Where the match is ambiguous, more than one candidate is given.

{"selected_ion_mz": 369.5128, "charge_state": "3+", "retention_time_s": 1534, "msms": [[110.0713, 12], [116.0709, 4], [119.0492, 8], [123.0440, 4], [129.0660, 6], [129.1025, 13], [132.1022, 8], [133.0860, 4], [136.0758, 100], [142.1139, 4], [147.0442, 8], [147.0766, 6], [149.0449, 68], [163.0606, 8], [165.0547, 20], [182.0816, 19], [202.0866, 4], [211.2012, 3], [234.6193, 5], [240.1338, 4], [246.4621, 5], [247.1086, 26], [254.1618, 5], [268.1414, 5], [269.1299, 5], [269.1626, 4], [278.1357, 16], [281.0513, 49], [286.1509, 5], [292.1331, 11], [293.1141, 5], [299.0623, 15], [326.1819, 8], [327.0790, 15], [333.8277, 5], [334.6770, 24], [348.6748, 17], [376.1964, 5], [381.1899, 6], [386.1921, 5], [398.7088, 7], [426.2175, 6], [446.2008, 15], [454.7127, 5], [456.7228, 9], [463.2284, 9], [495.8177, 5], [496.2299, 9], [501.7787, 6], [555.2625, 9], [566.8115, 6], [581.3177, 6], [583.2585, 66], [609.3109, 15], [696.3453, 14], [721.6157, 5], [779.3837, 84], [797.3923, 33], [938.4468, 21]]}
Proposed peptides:
1. SSDRHLTQY (confidence 99%)
Modifications: none; Elemental formula: C46H71N15O17; Explained intensity: 47%; Bond coverage: 5 of 8; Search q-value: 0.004; Source protein: Chromodomain-helicase-DNA-binding protein 1 (CHD1, O14646); Protein positions: 1545-1553
Assignments: y1 182.0816, b4 446.2008, b5 583.2585, b5^2+ 292.1331, b6 696.3453, b6^2+ 348.6748, b7 797.3923, b8^2+ 463.2284, y2-17 293.1141, b7-18 779.3837, b8-17^2+ 454.7127, a2 147.0766, a5 555.2625, int(SDRH) 496.2299, Imm-H 110.0713, Imm-Y 136.0758

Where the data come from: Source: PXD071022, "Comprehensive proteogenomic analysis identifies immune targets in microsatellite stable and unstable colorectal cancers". The sample is from Homo sapiens. Conditions of this sample: material: primary tumor tissue (large intestine); clinical group: colorectal adenocarcinoma; extract: HLA class I peptides (W6/32 immunoprecipitation). Was there a digestion step? No, the peptides were measured without protease treatment. Source instrument: Orbitrap Ascend.